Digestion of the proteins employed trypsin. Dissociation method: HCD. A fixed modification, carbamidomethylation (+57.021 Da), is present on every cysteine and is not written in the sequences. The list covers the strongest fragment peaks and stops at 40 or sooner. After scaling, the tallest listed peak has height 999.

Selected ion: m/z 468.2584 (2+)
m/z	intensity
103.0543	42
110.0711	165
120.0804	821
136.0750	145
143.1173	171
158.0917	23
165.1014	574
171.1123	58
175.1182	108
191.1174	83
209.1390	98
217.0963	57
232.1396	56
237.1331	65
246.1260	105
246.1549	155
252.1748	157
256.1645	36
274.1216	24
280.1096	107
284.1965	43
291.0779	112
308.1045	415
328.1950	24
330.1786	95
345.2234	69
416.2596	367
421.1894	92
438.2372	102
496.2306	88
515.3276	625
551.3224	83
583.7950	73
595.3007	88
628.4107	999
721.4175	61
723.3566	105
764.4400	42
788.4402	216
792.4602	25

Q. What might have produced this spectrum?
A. FCLVAIGR
Match probability: 99%

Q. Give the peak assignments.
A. imm(F) at 120.08 | internal VA-CO at 143.12 | y1-NH3+ at 158.09 | internal VA at 171.11 | y1+ at 175.12 | y2+ at 232.14 | internal CL-CO at 246.13 | internal CL at 274.12 | a2+ at 280.11 | internal LVA at 284.20 | b2+ at 308.10 | y3-NH3+ at 328.20 | y3+ at 345.22 | y4+ at 416.26 | b3+ at 421.19 | y5+ at 515.33 | y6+ at 628.41 | y7+ at 788.44

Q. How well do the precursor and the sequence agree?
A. Computed m/z 468.2602, giving -3.9 ppm error.

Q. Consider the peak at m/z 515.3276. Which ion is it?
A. m/z: 515.3276 | Ion: y5+ | Description: the last 5 residues (VAIGR), charge 1+